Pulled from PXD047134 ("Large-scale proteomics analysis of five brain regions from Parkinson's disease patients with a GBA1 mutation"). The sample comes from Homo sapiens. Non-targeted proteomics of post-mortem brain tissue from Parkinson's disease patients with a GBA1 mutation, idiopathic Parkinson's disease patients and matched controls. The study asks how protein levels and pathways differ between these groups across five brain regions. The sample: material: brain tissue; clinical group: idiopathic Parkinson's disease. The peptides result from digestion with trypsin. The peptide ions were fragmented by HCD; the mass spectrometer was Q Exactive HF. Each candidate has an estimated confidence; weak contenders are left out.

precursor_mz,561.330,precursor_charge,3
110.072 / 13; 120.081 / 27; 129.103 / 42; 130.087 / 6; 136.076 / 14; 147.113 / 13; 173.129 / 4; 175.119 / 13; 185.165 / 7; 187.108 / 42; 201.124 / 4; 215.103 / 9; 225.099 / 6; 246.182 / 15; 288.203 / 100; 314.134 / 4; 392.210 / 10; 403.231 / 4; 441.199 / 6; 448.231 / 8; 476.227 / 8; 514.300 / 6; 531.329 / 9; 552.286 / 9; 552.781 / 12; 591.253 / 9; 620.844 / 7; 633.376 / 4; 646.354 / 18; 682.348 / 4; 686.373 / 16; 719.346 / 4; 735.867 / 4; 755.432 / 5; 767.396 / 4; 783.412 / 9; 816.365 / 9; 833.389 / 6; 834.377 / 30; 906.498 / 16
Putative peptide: KLSLPTDLKPDLDVK
Est. probability: 90%
Chemical formula: C76H132N18O24
Calculated mass: 1680.9662 Da
Share of listed intensity explained: 20%
Source protein: Syntaxin-binding protein 5 (STXBP5, Q5T5C0)
Residues the ladder does not order: K1-L4, P5-D7, L8-K9, P10-D13
Peak labels: 147.113 (y1+), 246.182 (y2+), 686.373 (y6+), 620.844 (y11++), 755.432 (b7+), 129.103 (y1-H2O+), 130.087 (y1-NH3+)